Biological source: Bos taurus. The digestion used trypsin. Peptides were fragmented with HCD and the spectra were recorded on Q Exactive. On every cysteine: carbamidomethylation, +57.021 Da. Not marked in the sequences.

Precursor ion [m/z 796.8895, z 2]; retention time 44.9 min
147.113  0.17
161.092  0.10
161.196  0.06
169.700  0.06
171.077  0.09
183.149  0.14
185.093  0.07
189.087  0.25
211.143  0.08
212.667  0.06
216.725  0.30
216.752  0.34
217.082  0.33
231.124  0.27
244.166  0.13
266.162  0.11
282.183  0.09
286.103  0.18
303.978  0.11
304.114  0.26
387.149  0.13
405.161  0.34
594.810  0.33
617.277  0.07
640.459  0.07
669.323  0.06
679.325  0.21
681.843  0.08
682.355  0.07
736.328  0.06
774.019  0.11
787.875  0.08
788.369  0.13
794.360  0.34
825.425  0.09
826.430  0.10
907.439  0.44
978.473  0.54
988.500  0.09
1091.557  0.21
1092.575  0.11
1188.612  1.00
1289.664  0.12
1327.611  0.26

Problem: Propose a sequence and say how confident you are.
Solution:
1) TSDTPLALDSTNTEK | firm

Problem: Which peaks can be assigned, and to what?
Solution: y1+ at 147.113, a2+ at 161.092, b2-H2O+ at 171.077, internal PL-CO at 183.149, b2+ at 189.087, internal PL at 211.143, internal DT at 217.082, internal PLA at 282.183, b3-H2O+ at 286.103, b3+ at 304.114, b4-H2O+ at 387.149, b4+ at 405.161, y11++ at 594.810, y6+ at 679.325, p-H2O++ at 787.875, p-NH3++ at 788.369, y7+ at 794.360, y8+ at 907.439, y9+ at 978.473, y10+ at 1091.557, y11+ at 1188.612, y12+ at 1289.664

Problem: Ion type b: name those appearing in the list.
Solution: b2, b3 and b4.

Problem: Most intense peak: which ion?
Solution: m/z 1188.612 is assigned as y11+, that is, the last 11 residues (PLALDSTNTEK), charge 1+.